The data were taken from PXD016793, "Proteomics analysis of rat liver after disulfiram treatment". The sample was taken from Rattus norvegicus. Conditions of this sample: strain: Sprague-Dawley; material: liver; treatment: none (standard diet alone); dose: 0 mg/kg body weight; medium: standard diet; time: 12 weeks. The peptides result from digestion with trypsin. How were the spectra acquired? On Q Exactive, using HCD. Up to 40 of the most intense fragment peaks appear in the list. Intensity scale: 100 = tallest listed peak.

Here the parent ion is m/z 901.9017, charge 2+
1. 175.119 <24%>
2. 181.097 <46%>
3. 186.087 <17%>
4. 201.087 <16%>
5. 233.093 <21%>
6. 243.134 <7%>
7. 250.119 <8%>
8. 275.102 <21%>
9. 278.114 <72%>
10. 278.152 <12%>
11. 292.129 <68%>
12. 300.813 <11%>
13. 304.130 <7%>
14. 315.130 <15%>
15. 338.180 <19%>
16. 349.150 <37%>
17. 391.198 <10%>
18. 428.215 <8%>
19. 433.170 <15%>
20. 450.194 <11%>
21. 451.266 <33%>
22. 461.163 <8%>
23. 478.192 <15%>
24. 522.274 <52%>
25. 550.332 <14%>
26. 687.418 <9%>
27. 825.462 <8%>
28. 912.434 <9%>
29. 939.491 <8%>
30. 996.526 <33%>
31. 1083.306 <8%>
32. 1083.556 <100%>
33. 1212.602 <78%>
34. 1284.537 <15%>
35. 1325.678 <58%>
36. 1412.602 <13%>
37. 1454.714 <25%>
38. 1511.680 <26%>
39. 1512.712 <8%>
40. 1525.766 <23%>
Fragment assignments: y2 +MK (278.15), y4 +PF (522.27), y7 +NFE (912.43), y10 +S[Formyl]QE (1284.54), y11 +Q (1412.60), y12 +V (1511.68), b2 +YQ (292.13), b3 +V (391.20), b2-NH3 (275.10)
Candidates, best first:
#1 YQVQS[Formyl]QENFEPFMK, probability 40%
#2 something else, probability 60%
Observed mass: 1801.789 Da